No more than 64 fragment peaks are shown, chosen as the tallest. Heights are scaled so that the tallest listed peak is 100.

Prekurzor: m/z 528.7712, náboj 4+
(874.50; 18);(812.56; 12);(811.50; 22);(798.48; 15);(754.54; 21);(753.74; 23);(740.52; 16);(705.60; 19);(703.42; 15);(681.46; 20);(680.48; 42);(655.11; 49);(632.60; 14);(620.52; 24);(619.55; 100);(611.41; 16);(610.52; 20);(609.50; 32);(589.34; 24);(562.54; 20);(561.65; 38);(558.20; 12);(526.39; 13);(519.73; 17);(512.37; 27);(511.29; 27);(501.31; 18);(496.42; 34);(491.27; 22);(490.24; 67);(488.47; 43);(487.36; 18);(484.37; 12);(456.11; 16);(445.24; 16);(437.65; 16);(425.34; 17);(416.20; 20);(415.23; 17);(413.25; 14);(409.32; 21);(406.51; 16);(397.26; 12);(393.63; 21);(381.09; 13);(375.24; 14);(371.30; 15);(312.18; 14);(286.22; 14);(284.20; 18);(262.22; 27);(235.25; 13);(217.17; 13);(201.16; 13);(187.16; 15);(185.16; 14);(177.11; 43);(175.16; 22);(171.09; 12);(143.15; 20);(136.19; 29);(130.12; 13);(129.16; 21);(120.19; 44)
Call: [Carbamidomethyl]-FGLDVNTADFTGHALALHR [more likely than not]
Precursor neutral mass: 2111.056 Da
Matched peaks: y11²⁺ at 619.55, b4 at 490.24, y12²⁺ at 655.11, F immonium at 120.19, a1 at 177.11, y9²⁺ at 488.47, y6 at 680.48, y10²⁺ at 561.65, y4 at 496.42, y5 at 609.50, b2 at 262.22, b5 at 589.34, y1 at 175.16, b4 iso1 at 491.27, y7²⁺ at 409.32, y6 iso1 at 681.46, y13²⁺ at 705.60, y8 at 874.50, y3 at 425.34, b6 at 703.42, b3 at 375.24, y2 at 312.18

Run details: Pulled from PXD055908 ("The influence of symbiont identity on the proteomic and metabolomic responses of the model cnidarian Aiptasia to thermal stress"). This sample is of Exaiptasia diaphana origin. Sample details: material: host tissue fraction (symbionts removed). Digestion enzyme: trypsin. Fragment spectra were generated by HCD and measured on Orbitrap Fusion Lumos. Expect fragment mass errors of up to 0.5 m/z.